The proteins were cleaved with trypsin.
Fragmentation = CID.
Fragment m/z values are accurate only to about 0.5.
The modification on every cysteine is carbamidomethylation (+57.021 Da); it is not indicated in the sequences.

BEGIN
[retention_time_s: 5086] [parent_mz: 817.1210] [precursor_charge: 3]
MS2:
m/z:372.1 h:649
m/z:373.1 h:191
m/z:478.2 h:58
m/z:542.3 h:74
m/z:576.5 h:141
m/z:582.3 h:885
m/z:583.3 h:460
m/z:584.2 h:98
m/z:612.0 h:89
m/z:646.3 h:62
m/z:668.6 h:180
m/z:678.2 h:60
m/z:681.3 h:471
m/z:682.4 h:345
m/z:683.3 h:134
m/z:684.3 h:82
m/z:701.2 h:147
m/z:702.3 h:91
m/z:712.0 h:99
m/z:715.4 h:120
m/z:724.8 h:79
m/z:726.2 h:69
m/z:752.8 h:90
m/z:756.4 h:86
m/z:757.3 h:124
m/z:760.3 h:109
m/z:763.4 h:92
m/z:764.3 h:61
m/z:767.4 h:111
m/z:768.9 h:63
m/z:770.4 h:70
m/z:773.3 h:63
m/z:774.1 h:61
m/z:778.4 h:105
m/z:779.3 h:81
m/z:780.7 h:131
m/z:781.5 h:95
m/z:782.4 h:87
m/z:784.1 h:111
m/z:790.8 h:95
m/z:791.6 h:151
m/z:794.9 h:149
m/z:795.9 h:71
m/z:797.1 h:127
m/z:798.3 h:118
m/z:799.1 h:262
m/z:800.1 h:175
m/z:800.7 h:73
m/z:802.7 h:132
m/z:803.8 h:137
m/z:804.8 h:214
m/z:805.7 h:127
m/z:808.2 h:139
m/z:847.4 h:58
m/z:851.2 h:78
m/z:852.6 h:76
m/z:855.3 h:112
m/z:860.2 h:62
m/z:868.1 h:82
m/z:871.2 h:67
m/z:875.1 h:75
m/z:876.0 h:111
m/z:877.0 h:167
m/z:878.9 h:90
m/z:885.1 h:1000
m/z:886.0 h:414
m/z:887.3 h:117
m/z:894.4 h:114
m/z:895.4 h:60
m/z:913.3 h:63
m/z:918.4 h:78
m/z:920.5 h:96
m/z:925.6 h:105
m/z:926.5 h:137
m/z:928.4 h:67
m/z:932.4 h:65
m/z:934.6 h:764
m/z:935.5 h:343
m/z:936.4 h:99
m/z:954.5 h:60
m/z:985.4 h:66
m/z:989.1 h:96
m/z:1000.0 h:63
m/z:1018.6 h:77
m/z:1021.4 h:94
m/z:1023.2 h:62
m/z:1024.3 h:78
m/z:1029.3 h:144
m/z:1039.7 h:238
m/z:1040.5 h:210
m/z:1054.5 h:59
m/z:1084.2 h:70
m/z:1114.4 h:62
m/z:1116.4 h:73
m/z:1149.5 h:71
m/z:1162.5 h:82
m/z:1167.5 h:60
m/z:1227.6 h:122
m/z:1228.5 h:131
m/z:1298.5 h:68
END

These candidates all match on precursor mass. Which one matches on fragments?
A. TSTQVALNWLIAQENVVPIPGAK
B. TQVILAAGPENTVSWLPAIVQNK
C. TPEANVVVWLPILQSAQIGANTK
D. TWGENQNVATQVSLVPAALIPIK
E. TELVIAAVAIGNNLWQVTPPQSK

It's A: TSTQVALNWLIAQENVVPIPGAK. Tally of matched b and y ions: 15 for A, 4 for B, 2 for C, 2 for D and 5 for E.

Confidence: very high
Ion assignments: 372.1 is y4+; 582.3 is y6+; 681.3 is y7+; 894.4 is y9+; 576.5 is y11++; 612.0 is y12++; 668.6 is y13++; 724.8 is y14++; 875.1 is y16++; 701.2 is b7+; 1114.4 is b10+; 1227.6 is b11+; 1298.5 is b12+; 778.4 is b14++; 885.1 is b16++; 934.6 is b17++; 1039.7 is b19++; 763.4 is y8-NH3+; 925.6 is b17-H2O++; 373.1 is y4+ 13C; 895.4 is y9+ 13C